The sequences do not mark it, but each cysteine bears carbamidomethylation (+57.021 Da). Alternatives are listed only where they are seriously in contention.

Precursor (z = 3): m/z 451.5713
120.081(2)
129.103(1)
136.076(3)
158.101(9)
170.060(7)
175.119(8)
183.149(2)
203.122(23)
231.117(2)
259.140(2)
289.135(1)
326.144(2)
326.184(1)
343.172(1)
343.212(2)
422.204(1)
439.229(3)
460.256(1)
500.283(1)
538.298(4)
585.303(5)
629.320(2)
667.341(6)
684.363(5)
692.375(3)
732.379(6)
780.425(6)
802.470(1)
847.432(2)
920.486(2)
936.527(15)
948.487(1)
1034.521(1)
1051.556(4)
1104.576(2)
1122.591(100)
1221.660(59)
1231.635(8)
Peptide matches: {"MVADRIEVYTR": "99%"}
Modifications: none | Monoisotopic mass: 1351.6918 Da | Error: +0.2 ppm | Intensity explained: 79% | Bond coverage: 9 of 10 | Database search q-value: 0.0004 | Protein: Heat shock protein 75 kDa, mitochondrial (LOC113508241, A0A7E5X1F1) | Position in protein: 204-214 | Neutral mass: 1351.692 Da | Peptide ends: one end was not made by the enzyme | Order not shown by the fragments: Y9-T10
Ion assignments: 136.08 -> imm Y; 175.12 -> y1; 203.12 -> a2; 231.12 -> b2; 259.14 -> y2-NH3; 343.17 -> ADR internal; 422.20 -> y3-NH3; 439.23 -> y3; 460.26 -> y7-NH3++; 538.30 -> y4; 667.34 -> y5; 780.43 -> y6; 936.53 -> y7; 1034.52 -> y8-NH3; 1051.56 -> y8; 1104.58 -> y9-H2O; 1122.59 -> y9; 1221.66 -> y10

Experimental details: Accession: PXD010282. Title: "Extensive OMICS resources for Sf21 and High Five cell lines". Organisms in this study: Spodoptera frugiperda and Trichoplusia ni. Sample details: strain: High Five; material: cells; extract: tryptic peptides, high pH reversed-phase prefractionated; method: MaxQuant Andromeda peak list, HCD FTMS. The enzyme used for digestion was trypsin. The software merged each recognised isotope cluster into one peak at charge 1.